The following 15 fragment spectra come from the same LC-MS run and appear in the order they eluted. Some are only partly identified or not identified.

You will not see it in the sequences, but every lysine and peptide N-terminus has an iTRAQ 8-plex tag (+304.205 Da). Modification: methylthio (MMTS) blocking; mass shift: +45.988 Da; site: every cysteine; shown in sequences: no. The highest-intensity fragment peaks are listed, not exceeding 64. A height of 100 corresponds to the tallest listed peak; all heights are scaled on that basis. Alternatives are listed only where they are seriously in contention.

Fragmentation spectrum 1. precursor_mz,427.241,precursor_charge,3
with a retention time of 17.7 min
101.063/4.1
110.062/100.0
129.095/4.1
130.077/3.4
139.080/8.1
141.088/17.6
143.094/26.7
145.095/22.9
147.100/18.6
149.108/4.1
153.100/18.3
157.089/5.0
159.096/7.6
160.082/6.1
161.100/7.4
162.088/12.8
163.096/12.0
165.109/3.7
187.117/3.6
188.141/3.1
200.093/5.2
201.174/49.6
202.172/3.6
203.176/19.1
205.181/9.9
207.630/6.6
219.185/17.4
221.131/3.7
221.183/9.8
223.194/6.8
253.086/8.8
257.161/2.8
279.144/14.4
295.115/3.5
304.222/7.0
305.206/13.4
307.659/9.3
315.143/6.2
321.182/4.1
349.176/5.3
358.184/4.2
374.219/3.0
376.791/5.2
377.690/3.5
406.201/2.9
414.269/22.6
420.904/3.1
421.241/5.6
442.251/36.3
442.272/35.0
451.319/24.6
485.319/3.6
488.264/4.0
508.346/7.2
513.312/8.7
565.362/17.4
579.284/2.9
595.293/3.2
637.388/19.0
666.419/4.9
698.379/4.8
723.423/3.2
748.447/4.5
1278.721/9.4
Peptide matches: unknown

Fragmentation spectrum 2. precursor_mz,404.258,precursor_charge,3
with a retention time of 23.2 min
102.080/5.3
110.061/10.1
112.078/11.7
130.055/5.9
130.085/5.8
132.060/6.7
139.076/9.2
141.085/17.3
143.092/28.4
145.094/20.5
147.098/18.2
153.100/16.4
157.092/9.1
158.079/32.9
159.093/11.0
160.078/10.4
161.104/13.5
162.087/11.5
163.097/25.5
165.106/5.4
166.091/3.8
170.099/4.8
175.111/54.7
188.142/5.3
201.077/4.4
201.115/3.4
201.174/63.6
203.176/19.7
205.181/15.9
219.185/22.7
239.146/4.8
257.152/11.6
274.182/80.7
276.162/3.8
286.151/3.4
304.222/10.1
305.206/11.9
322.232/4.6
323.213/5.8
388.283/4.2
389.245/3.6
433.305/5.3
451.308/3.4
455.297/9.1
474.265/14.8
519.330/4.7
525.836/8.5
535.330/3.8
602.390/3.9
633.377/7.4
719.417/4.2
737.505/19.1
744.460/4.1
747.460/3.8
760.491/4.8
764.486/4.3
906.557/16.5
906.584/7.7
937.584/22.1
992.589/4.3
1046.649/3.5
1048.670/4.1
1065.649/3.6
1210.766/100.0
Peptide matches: unidentified

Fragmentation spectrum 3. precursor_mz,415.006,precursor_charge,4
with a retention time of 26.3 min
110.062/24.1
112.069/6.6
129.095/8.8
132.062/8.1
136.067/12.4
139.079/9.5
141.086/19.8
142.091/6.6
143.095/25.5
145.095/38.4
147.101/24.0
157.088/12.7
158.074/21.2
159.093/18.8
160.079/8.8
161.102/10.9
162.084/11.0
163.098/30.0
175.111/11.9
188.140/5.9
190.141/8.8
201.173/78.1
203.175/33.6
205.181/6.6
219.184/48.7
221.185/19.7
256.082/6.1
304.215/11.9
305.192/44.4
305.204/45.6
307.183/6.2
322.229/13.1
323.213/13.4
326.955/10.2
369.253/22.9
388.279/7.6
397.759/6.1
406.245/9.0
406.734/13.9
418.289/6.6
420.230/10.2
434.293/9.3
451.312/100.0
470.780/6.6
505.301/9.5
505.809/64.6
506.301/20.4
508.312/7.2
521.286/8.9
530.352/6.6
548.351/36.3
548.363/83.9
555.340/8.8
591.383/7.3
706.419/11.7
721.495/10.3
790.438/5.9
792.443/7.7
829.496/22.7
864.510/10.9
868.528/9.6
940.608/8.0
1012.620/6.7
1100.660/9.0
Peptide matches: none found

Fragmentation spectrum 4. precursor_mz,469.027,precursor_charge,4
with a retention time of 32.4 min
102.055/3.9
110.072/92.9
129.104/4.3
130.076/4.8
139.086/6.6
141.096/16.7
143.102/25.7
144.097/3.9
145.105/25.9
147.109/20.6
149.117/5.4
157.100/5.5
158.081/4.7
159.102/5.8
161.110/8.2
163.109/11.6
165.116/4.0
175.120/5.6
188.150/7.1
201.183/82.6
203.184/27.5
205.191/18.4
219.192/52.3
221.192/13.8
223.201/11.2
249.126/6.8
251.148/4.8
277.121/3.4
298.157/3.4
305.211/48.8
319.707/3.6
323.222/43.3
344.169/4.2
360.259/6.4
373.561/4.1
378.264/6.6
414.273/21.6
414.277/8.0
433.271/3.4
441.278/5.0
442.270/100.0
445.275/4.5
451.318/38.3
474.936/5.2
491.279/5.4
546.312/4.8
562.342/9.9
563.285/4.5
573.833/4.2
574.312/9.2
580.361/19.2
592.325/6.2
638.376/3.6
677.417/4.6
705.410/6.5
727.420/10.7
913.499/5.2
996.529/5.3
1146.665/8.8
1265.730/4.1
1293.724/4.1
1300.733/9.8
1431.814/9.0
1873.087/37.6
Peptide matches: no confident match

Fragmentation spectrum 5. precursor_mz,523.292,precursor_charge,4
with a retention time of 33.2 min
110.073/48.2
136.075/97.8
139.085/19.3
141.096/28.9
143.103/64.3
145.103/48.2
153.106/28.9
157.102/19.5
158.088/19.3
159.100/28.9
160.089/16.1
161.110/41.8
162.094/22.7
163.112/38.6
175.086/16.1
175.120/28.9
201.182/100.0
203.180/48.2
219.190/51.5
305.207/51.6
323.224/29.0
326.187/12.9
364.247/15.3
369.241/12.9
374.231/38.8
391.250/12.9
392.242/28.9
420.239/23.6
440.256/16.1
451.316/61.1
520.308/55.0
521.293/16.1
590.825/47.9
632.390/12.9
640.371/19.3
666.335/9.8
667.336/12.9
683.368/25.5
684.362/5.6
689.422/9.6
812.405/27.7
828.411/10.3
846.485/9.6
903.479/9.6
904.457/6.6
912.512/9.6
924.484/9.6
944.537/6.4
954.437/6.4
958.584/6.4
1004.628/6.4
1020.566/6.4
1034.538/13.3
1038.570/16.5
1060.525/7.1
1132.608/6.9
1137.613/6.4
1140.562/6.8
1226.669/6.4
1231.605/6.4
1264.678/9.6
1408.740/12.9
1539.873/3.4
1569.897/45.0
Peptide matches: unassigned

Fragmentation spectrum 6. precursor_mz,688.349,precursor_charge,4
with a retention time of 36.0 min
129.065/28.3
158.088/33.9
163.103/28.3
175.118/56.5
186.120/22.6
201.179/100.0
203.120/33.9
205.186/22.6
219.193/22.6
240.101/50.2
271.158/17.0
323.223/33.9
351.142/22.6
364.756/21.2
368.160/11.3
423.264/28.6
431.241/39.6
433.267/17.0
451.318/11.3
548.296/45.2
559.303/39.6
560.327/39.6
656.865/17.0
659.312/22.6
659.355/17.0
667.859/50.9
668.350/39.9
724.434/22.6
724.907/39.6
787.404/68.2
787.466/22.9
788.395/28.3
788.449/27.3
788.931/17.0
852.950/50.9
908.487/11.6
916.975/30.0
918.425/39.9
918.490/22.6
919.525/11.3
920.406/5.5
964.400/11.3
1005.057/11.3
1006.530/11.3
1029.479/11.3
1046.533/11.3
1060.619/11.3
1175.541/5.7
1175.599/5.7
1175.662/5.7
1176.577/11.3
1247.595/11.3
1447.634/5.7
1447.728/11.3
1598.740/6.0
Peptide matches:
  RRLDGESSELQEQMVEQQQR (confidence 90%)
What each peak is: 175.118 (y1), 431.241 (y3), 559.303 (y4), 787.404 (y6), 1175.541 (y9), 423.264 (b4^2), 667.859 (b9^2), 852.950 (b12^2), 916.975 (b13^2), 1029.479 (y8-NH3)

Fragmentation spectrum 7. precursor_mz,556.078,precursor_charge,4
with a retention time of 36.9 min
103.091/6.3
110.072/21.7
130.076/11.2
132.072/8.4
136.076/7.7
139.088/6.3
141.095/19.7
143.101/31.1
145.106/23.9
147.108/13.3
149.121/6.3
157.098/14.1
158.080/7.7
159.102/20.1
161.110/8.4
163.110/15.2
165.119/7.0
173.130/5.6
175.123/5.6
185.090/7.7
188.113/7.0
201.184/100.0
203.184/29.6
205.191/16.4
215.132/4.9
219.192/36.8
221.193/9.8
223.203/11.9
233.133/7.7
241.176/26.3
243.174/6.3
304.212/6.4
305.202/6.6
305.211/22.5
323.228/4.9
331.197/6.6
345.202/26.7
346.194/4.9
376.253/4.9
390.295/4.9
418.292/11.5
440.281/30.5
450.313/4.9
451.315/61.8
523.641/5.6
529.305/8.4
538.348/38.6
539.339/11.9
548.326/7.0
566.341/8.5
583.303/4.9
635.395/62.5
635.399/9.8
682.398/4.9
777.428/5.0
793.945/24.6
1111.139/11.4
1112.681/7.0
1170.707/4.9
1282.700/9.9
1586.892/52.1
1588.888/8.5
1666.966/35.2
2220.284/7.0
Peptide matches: no confident match

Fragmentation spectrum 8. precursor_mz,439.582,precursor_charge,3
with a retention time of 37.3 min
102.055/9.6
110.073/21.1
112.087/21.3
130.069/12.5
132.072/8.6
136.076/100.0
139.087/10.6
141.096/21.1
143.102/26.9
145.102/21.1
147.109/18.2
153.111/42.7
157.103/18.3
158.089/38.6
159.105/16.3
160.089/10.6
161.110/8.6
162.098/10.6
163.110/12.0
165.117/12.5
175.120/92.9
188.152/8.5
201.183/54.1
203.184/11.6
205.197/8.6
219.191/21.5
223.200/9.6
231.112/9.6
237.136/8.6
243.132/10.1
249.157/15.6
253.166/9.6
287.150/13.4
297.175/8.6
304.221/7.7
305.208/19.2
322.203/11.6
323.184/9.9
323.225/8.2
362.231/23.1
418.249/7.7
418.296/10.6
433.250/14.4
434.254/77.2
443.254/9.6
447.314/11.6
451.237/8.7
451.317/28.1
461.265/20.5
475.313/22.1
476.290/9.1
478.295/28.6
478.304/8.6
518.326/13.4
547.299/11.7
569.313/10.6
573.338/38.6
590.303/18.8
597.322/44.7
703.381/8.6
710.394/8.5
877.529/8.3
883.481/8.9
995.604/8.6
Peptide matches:
  EYLEFRR (confidence 55%)
What each peak is: 175.120 (y1), 478.295 (y3), 883.481 (y6), 434.254 (b1), 597.322 (b2), 710.394 (b3), 158.089 (y1-NH3), 461.265 (y3-NH3), 590.303 (y4-NH3), 703.381 (y5-NH3), 569.313 (a2), 102.055 (immonium E), 112.087 (immonium R-NH3), 136.076 (immonium Y)

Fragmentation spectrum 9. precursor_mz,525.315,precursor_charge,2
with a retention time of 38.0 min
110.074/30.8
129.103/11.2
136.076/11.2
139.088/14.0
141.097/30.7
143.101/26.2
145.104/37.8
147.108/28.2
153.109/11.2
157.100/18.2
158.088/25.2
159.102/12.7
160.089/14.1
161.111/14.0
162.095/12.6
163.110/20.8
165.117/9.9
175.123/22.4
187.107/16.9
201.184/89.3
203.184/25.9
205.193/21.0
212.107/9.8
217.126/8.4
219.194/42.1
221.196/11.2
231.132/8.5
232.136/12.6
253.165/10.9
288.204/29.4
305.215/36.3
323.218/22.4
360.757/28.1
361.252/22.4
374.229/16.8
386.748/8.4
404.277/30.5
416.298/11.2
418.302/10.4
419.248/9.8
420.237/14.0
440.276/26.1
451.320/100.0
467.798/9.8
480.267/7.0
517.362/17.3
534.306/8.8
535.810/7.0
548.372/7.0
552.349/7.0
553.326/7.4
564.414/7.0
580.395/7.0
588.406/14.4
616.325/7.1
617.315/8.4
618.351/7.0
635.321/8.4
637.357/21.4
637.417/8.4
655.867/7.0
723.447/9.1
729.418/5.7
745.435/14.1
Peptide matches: not identified

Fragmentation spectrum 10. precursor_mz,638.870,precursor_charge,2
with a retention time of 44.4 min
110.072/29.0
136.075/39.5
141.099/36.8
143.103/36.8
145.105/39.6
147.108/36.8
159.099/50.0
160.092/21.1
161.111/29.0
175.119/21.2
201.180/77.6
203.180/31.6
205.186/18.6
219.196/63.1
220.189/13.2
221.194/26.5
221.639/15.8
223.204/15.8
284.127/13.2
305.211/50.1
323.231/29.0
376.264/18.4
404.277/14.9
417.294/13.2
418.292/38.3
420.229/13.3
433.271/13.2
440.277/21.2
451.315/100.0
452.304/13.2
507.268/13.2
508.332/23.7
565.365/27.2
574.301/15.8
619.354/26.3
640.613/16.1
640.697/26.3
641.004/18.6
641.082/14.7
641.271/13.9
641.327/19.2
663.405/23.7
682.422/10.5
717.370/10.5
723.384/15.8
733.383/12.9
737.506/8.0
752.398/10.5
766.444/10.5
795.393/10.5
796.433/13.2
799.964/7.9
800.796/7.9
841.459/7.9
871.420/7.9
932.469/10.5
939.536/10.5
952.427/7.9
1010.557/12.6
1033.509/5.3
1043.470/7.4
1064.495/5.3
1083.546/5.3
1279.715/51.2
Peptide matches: unidentified

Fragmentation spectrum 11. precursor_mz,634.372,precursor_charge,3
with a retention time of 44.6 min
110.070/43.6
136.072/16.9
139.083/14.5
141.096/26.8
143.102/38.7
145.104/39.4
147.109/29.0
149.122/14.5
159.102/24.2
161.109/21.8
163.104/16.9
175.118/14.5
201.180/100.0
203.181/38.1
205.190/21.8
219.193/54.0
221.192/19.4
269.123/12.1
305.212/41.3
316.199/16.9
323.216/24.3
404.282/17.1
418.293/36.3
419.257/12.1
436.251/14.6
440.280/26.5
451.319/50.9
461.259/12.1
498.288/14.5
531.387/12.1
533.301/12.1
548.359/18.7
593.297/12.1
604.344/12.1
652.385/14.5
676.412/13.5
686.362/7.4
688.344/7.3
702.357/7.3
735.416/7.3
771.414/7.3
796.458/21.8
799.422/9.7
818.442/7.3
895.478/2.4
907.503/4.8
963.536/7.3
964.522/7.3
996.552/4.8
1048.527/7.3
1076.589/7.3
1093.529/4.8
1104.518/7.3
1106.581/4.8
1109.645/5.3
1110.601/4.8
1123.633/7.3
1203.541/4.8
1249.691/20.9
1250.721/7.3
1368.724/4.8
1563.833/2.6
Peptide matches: no peptide assigned

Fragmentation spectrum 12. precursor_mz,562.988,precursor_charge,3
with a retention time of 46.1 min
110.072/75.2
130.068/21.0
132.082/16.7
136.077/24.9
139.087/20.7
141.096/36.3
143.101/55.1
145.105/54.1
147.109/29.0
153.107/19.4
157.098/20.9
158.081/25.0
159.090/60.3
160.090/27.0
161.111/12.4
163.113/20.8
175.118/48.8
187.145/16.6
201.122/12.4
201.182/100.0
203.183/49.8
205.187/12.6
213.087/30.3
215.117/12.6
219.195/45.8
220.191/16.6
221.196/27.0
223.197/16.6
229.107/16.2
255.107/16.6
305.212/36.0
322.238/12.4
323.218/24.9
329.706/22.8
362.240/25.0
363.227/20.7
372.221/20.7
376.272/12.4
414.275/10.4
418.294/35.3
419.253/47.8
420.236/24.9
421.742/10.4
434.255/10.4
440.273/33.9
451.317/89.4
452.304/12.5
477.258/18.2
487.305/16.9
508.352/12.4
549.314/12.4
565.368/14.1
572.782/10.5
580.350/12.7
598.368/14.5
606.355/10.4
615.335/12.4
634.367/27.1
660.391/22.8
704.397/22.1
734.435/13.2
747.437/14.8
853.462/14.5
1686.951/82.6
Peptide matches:
  DGLGGLPDIVRDR (confidence 60%)
What each peak is: 175.118 (y1), 329.706 (y5^2), 549.314 (y10^2), 634.367 (y12^2), 420.236 (b1), 477.258 (b2), 704.397 (b5), 215.117 (y3-NH3^2), 853.462 (y7-NH3), 1686.951 (p), 305.212 (tag ion)

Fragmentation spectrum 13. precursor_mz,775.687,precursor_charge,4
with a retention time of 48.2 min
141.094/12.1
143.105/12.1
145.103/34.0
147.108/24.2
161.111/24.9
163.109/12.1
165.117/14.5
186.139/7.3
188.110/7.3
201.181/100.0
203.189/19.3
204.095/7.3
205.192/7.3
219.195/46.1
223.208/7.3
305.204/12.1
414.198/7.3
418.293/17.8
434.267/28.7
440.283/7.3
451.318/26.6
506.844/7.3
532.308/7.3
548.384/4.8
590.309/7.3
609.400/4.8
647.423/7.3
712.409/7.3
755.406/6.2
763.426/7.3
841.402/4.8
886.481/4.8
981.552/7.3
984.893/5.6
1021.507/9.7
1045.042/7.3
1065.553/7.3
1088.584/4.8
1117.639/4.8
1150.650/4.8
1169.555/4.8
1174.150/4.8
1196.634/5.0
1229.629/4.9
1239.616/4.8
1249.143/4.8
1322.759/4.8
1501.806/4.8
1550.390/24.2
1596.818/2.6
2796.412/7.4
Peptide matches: not identified

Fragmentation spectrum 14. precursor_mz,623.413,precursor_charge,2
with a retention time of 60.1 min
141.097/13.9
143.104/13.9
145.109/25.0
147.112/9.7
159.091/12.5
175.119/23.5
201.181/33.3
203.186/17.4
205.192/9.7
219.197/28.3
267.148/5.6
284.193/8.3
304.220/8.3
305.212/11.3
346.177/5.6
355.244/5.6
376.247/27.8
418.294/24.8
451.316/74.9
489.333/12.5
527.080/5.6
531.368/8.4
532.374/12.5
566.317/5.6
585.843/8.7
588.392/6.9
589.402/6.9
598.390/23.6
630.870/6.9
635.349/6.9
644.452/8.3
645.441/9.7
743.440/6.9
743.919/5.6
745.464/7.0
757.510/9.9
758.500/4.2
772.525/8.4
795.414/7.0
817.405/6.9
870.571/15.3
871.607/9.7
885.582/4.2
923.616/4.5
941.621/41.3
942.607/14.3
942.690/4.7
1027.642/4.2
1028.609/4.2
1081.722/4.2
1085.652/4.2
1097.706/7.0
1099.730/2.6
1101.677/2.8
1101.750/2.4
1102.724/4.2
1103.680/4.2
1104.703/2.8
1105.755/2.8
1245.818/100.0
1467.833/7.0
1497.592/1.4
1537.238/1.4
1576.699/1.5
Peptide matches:
  ALVAVLLSR (confidence 65%)
What each peak is: 175.119 (y1), 870.571 (y8), 376.247 (b1), 489.333 (b2), 588.392 (b3), 758.500 (b5), 871.607 (b6), 1245.818 (p), 305.212 (tag ion)

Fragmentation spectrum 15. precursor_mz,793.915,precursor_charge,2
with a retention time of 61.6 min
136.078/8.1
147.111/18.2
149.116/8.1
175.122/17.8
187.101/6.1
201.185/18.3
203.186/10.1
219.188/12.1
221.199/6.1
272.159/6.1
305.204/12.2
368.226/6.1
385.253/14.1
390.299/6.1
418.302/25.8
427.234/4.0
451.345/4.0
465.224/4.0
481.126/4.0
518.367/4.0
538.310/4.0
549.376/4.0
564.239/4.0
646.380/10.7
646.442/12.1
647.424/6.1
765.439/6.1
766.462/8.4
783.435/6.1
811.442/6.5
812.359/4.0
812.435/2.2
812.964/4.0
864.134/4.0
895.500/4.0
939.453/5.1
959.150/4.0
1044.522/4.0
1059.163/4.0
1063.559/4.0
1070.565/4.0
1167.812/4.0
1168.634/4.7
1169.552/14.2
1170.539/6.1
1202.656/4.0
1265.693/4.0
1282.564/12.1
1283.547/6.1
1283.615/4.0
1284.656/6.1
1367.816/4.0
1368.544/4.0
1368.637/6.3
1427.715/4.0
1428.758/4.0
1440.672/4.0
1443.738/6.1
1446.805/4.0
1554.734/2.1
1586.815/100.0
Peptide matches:
  ITEYLCEPLR (confidence 75%)
What each peak is: 175.122 (y1), 385.253 (y3), 939.453 (y7), 1169.552 (y9), 418.302 (b1), 368.226 (y3-NH3), 390.299 (a1), 136.078 (immonium Y)

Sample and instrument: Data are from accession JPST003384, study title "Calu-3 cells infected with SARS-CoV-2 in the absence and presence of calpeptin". This one is from Homo sapiens. Sample conditions: strain: Calu-3; material: cells. Digestion enzyme: trypsin. For these measurements the instrument was TripleTOF 5600.